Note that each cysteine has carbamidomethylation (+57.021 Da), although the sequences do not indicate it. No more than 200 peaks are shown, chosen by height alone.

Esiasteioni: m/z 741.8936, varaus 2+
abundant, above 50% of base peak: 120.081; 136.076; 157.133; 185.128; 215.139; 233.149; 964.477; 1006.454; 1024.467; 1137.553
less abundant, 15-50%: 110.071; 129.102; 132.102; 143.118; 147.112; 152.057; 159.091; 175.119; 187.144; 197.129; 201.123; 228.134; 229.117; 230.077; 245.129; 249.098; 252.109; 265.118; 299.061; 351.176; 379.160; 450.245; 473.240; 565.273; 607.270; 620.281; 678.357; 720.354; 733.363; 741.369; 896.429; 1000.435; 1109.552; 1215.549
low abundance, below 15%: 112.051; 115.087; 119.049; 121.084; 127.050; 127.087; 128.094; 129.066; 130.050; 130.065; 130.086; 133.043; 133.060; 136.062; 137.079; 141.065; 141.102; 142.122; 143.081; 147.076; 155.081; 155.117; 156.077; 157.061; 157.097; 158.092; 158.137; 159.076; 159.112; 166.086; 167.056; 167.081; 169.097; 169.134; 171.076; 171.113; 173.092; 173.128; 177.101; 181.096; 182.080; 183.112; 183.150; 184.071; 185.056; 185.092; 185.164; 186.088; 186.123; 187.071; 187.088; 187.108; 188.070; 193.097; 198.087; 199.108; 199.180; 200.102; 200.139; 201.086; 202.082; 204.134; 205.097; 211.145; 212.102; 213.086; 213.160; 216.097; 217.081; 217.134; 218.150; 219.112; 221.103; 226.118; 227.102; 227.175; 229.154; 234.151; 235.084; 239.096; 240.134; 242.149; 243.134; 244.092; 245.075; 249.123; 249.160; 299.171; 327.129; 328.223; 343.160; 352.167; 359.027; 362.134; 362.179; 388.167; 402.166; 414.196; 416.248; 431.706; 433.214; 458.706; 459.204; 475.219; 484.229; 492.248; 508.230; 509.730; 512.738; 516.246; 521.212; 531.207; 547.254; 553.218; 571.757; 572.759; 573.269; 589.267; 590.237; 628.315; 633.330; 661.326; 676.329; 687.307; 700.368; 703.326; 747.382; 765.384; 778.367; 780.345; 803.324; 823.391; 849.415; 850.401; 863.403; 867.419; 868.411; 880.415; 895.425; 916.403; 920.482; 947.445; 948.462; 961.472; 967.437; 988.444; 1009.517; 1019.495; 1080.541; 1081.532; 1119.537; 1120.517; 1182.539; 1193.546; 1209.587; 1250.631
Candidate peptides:
1) NHVVDISDSGLITI	0.99
Monoisotopic mass: 1481.7726 Da | Mass error: +0.1 ppm | Backbone bonds with an ion: 12 of 13 | Measured neutral mass: 1481.773 Da | Cleavage: one end was not made by the enzyme | Stretches of unproven order: N1-H2
Fragment ions: y1 = 132.10, y2 = 233.15, b2 = 252.11, b3 = 351.18, b4 = 450.25, b5 = 565.27, b6 = 678.36, b7 = 765.38, b8 = 880.42, b9 = 967.44, b9^2+ = 484.23, b10 = 1024.47, b10^2+ = 512.74, b11 = 1137.55, b12 = 1250.63, y2-H2O = 215.14, y3-H2O = 328.22, b2-NH3 = 235.08, b4-NH3 = 433.21, b6-NH3 = 661.33, b7-H2O = 747.38, b8-H2O^2+ = 431.71, b9-H2O^2+ = 475.22, b10-H2O = 1006.45, b11-H2O = 1119.54, b11-NH3 = 1120.52, a11 = 1109.55, imm H = 110.07, y2 isotope = 234.15

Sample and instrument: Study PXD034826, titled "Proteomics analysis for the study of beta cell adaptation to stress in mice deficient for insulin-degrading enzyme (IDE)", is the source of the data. Sample organism: Mus musculus. Sample details: strain: NOD; material: pancreatic islets. The protease here was trypsin. Recorded on timsTOF. Fragment peaks have been charge-reduced to 1+ wherever their charge could be determined.